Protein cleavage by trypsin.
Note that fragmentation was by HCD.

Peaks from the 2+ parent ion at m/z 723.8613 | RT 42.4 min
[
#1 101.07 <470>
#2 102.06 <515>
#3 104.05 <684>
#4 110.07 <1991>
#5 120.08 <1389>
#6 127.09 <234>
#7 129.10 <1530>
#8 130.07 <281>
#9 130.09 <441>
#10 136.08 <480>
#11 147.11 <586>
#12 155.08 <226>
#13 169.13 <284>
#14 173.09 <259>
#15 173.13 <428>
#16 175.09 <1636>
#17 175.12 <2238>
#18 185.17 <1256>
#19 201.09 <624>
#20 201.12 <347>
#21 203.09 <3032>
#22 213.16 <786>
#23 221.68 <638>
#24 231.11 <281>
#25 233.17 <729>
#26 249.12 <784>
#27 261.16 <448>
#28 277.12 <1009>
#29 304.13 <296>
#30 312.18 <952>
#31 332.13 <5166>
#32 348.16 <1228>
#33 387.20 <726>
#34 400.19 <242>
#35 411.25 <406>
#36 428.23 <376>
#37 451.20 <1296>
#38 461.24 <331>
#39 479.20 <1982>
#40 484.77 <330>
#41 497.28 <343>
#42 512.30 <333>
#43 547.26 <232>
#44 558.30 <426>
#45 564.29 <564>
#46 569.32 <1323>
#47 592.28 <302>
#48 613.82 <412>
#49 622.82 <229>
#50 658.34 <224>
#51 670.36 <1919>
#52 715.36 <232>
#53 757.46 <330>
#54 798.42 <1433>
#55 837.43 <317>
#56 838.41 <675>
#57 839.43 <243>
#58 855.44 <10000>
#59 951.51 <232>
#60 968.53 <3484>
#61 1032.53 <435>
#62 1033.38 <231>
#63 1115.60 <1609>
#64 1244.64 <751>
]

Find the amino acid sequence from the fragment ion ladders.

Precursor m/z = 723.8613, charge = 2+, neutral mass = 1445.708 Da.

y ladder (C-terminus first), start = water + proton (19.018):
y1 175.12: +156.10 = R
y2 312.18: +137.06 = H
y3 411.25: +99.07 = V
y4 512.30: +101.05 = T
y5 569.32: +57.02 = G
y6 670.36: +101.04 = T
y7 798.42: +128.06 = Q
y8 855.44: +57.02 = G
y9 968.53: +113.09 = L/I
y10 1115.60: +147.07 = F
y11 1244.64: +129.04 = E
How far from the last y ion to MH+? 202.08 = a gap consistent with A + M, or D + S

We read the b series from the N-terminus, starting from a proton (1.007):
b2 203.09: +202.08 = a gap consistent with A + M, or T + T
b3 332.13: +129.04 = E
b4 479.20: +147.07 = F
b5 592.28: +113.08 = L/I

Together the steps give [202.08]EFLGQTGTVHR, with each open stretch written as its mass. L stands for leucine or isoleucine, which have the same mass.

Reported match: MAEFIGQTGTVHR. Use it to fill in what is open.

Gap 202.08 -> MA (202.078)
The peptide's calculated mass is 1445.709 Da.

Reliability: 99%
Explained peaks:
mz,ion
175.12,y(1)
312.18,y(2)
411.25,y(3)
512.30,y(4)
569.32,y(5)
670.36,y(6)
798.42,y(7)
855.44,y(8)
428.23,y(8)(2+)
968.53,y(9)
484.77,y(9)(2+)
1115.60,y(10)
558.30,y(10)(2+)
1244.64,y(11)
622.82,y(11)(2+)
658.34,y(12)(2+)
203.09,b(2)
332.13,b(3)
479.20,b(4)
592.28,b(5)
837.43,y(8)-H2O
838.41,y(8)-NH3
951.51,y(9)-NH3
613.82,y(11)-H2O(2+)
175.09,a(2)
304.13,a(3)
451.20,a(4)
564.29,a(5)
715.36,precursor-NH3(2+)
173.09,int AE-CO
173.13,int TV-CO
201.09,int AE
201.12,int TV
233.17,int FI-CO
249.12,int EF-CO
261.16,int FI
277.12,int EF
348.16,int AEF
461.24,int AEFI
101.07,immonium Q
102.06,immonium E
104.05,immonium M
110.07,immonium H
120.08,immonium F